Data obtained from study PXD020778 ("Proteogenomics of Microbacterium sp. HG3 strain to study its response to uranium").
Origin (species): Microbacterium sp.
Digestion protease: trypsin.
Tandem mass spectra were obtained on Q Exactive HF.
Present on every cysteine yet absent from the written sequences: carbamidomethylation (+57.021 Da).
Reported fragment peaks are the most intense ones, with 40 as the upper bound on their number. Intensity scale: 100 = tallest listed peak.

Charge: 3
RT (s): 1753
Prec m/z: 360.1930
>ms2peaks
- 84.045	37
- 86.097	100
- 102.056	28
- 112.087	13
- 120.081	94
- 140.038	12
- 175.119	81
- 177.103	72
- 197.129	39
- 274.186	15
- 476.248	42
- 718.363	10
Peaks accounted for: 84.045 -> Imm-E-H2O, 86.097 -> Imm-L/I, 102.056 -> Imm-E, 112.087 -> Imm-R-NH3, 120.081 -> Imm-F, 175.119 -> y1, 177.103 -> a2, 274.186 -> y2, 476.248 -> y4, 718.363 -> b6
Top hit: GFRLEDSVR - secure, 99%
Modifications: none | Elemental formula: C46H75N15O15 | Theoretical neutral mass: 1077.5567 Da | Intensity explained: 91% | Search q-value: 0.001 | Order not fixed by the main ion series: G1-E5